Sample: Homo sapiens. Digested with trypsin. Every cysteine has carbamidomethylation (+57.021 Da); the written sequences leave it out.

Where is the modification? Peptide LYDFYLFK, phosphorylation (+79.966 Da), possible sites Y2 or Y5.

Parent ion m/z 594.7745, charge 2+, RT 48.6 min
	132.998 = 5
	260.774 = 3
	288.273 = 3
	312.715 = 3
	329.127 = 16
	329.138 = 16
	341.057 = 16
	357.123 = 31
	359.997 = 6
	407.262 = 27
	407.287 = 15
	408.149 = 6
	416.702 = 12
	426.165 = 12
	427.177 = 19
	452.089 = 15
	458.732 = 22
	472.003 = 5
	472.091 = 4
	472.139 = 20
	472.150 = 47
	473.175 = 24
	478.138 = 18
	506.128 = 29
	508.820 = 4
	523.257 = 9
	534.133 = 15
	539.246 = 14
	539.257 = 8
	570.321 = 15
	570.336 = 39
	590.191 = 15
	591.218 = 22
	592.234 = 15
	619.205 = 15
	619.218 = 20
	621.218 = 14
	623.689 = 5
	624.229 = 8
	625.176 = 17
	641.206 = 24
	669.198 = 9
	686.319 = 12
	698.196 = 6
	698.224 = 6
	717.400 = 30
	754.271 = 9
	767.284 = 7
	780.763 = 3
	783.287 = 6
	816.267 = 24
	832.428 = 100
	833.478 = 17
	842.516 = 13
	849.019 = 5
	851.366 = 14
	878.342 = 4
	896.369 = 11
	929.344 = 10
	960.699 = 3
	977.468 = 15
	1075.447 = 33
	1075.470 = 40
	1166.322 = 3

b3 at 472.150, y4 at 570.336 and y6 at 832.428 can be matched with the modification on Y2, but not with it on Y5. The modification is placed on Y2, which gives LY[Phospho]DFYLFK.

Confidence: 99%
What each peak is: 407.26 = y3, 570.34 = y4, 717.40 = y5, 832.43 = y6, 1075.45 = y7, 357.12 = b2, 472.15 = b3, 619.22 = b4, 329.13 = a2, 426.17 = int(DFY), 669.20 = int(Y[Phospho]DFY)